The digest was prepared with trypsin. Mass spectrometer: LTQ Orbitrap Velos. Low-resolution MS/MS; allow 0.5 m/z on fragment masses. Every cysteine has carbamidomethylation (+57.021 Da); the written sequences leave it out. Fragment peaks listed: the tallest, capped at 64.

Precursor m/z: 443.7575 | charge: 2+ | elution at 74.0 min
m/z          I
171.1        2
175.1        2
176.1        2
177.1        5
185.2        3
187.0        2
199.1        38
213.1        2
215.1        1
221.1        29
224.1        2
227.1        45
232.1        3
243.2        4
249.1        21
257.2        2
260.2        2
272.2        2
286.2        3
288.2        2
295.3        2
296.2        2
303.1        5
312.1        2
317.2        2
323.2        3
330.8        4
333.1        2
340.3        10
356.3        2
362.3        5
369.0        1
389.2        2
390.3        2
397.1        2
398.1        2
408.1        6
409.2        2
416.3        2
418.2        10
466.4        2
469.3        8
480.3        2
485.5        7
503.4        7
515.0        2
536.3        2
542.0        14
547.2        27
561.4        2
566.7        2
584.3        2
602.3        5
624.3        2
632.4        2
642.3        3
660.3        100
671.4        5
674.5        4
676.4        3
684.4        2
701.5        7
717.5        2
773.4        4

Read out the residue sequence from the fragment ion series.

At charge 2+, a precursor m/z of 443.7575 gives a neutral mass of 885.500 Da.

Start at 19.018 (water plus a proton) and follow the y series from the C-terminus:
y1 175.1: +156.1 = R
y2 232.1: +57.0 = G
y3 303.1: +71.0 = A
y4 418.2: +115.1 = D
y5 547.2: +129.0 = E
y6 660.3: +113.1 = L/I
y7 773.4: +113.1 = L/I
From: last y ion; to: whole peptide (MH+); difference: 113.1 = L/I

b ladder as read from the N-terminus, with a proton (1.007) as the base:
b2 227.1: +226.1 = a gap that could be E + P, or L/I + L/I
b3 340.3: +113.2 = L/I
b4 469.3: +129.0 = E
b5 584.3: +115.0 = D
Mass difference, last b ion to MH+ minus H2O: 284.2 = a gap that could be F + H, or H + M(+15.99), or K/Q + R

The matched sequence, LLLEDAGR, has a theoretical mass of 885.492 Da. The ladders do not distinguish L from I.

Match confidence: 99%
Ions assigned: 660.3 = y6 | 227.1 = b2 | 199.1 = a2 | 547.2 = y5 | 340.3 = b3 | 418.2 = y4 | 469.3 = b4 | 303.1 = y3 | 773.4 = y7 | 286.2 = y3-17 | 642.3 = y6-18 | 232.1 = y2 | 175.1 = y1 | 584.3 = b5